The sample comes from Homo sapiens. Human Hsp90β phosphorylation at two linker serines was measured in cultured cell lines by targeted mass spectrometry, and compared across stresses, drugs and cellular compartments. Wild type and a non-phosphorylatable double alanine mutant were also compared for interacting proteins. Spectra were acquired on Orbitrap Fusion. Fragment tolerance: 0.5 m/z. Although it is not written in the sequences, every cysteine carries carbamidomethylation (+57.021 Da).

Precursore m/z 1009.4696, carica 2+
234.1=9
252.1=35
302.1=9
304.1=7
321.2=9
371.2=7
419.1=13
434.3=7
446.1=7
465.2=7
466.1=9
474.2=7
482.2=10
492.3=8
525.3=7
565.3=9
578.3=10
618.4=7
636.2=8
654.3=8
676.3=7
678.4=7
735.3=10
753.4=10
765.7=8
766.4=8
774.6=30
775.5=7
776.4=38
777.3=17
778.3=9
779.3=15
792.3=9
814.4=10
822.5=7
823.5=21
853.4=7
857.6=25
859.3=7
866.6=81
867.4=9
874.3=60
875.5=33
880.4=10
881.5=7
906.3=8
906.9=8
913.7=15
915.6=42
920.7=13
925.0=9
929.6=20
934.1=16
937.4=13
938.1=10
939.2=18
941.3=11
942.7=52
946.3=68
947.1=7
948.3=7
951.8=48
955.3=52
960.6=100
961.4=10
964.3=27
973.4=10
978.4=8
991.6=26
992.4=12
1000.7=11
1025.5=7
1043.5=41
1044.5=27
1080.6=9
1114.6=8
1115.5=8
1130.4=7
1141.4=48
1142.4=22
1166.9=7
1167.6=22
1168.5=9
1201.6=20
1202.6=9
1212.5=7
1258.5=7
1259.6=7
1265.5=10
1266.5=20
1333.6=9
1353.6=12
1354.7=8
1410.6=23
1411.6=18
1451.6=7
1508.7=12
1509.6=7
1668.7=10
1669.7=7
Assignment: STPSHGSVSSLNSTGSLS(ph)PK(+8) [0.99]
Mods: phosphorylation on S18 and a heavy SILAC label on K20; Theoretical neutral mass: 2016.9245 Da; Intensity explained: 38%; Cleavages seen: 10 of 19; Observed mass: 2016.925 Da; Order not fixed by the main ion series: S1-T2, P3-S4, S9-L11, N12-T14, G15-L17, P19-K20
Ion assignments: {"234.1": "y2-H2O", "252.1": "y2", "321.2": "y3-H3PO4", "419.1": "y3", "434.3": "y4-H3PO4", "482.2": "a5", "492.3": "b5-H2O", "578.3": "y6-H3PO4", "636.2": "b7-H2O", "654.3": "b7", "676.3": "y6", "735.3": "b8-H2O", "753.4": "b8", "766.4": "y8-H3PO4", "774.6": "y16-H3PO4++", "822.5": "b9-H2O", "823.5": "y16++", "866.6": "y18-H3PO4++", "880.4": "y9-H3PO4", "881.5": "y9-H3PO4 13C", "915.6": "y18++", "960.6": "prec-H3PO4++", "978.4": "y9", "1000.7": "prec-H2O++", "1080.6": "y11-H3PO4", "1167.6": "y12-H3PO4", "1168.5": "y12-H3PO4 13C", "1265.5": "y12", "1266.5": "y13-H3PO4", "1353.6": "y14-H3PO4", "1354.7": "y14-H3PO4 13C", "1410.6": "y15-H3PO4", "1411.6": "y15-H3PO4 13C", "1451.6": "y14", "1508.7": "y15", "1509.6": "y15 13C", "1668.7": "b18-H3PO4", "1669.7": "b18-H3PO4 13C"}